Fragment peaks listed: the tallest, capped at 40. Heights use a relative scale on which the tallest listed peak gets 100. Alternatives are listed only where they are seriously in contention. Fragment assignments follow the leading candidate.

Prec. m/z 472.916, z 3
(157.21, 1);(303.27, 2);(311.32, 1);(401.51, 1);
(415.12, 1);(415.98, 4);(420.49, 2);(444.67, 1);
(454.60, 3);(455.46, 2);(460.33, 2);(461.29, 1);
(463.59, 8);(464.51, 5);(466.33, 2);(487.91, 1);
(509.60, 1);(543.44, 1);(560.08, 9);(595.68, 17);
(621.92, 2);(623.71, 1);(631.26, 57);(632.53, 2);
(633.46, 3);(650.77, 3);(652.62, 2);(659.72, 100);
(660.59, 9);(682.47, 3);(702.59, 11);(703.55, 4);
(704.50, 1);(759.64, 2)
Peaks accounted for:
303.27  y2
560.08  y9^2
595.68  y10^2
631.26  y11^2
659.72  y12^2
Proposed peptides:
1. VGAATEVELEDRK, probability 0.99
Modifications: none
Molecular formula: C59H101N17O23
Calculated mass: 1415.7256 Da
Bond coverage: 5 of 12
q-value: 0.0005
Protein: RuBisCO large subunit-binding protein subunit alpha, chloroplastic (SELMODRAFT_104038, D8RRA0)
Order not fixed by the main ion series: T5-D11, R12-K13

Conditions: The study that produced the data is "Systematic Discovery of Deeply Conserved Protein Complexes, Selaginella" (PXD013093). organism=Selaginella moellendorffii. enzyme=trypsin. Spectrometer: Orbitrap Fusion Lumos. Expect fragment mass errors of up to 0.5 m/z.